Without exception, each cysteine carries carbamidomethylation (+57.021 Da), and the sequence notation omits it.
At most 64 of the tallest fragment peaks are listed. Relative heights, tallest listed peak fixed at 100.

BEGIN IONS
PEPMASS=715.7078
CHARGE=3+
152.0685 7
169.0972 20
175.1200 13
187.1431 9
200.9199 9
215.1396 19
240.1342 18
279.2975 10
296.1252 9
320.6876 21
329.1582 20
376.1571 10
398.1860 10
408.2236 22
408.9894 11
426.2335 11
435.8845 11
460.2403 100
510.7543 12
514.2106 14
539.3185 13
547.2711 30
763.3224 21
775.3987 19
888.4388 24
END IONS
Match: PAASVLTSGSTTAINNLSPSEK
Confidence in the match: 90%
PTMs: none | Chemical formula: C90H153N25O35 | Monoisotopic mass: 2144.0961 Da | Precursor error: +2.6 ppm | Matched intensity: 57% | Bonds covered: 7 of 21 | Protein match: Transglutaminase elicitor (CDV28_11613, A0A521G1E4) | Residues: 244-265 | Measured neutral mass: 2144.102 Da | Order taken from the database: P1-A2, S4-V5, T7-I14, N15-L17, P19-K22
Fragment assignments:
- 169.10: b2
- 187.14: internal LT-CO
- 215.14: internal LT
- 240.13: b3
- 408.22: b5-H2O
- 426.23: b5
- 460.24: y4
- 539.32: b6
- 547.27: y5
- 888.44: y8

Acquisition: The origin of the sample is Candidatus Electronema. Sample details: material: freshwater sediment enrichment lysate. The proteins had been digested by trypsin. Analysis was carried out on Q Exactive. Fragments with a clear isotope pattern were recalculated as singly charged ions.